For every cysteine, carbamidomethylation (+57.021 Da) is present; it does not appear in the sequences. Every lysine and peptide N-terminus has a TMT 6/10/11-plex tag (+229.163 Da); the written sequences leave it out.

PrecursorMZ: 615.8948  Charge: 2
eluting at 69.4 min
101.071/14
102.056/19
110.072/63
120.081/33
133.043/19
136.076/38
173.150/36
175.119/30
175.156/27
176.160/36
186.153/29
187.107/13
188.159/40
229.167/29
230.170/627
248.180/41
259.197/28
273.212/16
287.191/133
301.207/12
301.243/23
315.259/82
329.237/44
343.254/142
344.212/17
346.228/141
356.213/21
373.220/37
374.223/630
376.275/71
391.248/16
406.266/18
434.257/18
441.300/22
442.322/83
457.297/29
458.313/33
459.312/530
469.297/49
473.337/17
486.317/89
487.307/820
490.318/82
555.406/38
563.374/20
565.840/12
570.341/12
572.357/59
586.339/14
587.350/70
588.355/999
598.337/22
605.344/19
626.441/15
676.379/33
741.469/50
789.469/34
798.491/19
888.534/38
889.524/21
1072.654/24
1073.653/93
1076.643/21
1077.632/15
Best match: IVLADNK
Certainty: probable, 85%
PTMs: only the fixed ones
Calculated monoisotopic mass: 1229.7749 Da
Error: +0.1 ppm
Share of listed intensity explained: 22%
Bond coverage: 6 of 6
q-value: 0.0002
Precursor neutral mass: 1229.775 Da
Stretches of unproven order: none
Assigned peaks: 230.170 -> intact tag, 315.259 -> a1, 343.254 -> b1, 376.275 -> y1, 442.322 -> b2, 490.318 -> y2, 555.406 -> b3, 605.344 -> y3, 626.441 -> b4, 676.379 -> y4, 741.469 -> b5, 789.469 -> y5, 888.534 -> y6

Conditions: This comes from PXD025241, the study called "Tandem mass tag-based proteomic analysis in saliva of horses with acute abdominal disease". Organism of origin: Equus caballus. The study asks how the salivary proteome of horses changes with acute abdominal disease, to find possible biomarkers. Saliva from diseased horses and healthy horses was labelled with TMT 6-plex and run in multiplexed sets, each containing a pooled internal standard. Proteolytic enzyme: trypsin. These spectra were measured on Q Exactive Plus.